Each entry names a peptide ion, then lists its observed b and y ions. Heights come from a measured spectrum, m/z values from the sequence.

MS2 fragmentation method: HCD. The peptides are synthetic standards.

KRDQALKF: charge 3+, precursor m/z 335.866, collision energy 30
166.086 999 y1
200.619 216 b3++
204.136 27 y3++
264.648 27 b4++
285.203 54 b2
294.181 432 y2
300.167 54 b5++
356.709 81 b6++
400.230 189 b3
407.265 162 y3
439.248 135 y7++
478.302 81 y4
528.289 54 b4
599.326 297 b5
712.410 297 b6

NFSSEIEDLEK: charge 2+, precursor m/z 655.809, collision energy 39
147.113 903 y1
262.119 842 b2
276.155 614 y2
349.151 481 b3
389.239 867 y3
504.266 999 y4
633.309 782 y5
746.393 590 y6
875.436 241 y7
962.468 457 y8
1049.500 530 y9

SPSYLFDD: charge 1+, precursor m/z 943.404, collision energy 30
185.092 420 b2
272.124 789 b3
396.140 350 y3
435.187 909 b4
548.271 999 b5
810.367 270 b7

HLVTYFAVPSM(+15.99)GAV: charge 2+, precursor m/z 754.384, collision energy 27
118.086 20 y1
189.123 20 y2
246.145 20 y3
251.150 50 b2
350.219 60 b3
393.180 40 y4
451.266 30 b4
466.255 10 b8++
480.212 20 y5
577.265 999 y6
614.330 50 b5
676.333 60 y7
761.398 70 b6
832.435 280 b7
931.504 769 b8
1115.588 10 b10
1262.624 10 b11

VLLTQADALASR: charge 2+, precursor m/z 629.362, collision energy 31
175.119 80 y1
213.160 999 b2
262.151 80 y2
326.244 150 b3
333.188 150 y3
416.220 50 y8++
427.292 80 b4
446.272 100 y4
466.743 90 y9++
517.309 320 y5
523.285 30 y10++
555.350 10 b5
579.828 10 y11++
632.336 340 y6
703.373 699 y7
831.432 529 y8
932.480 899 y9
1045.564 549 y10
1158.648 30 y11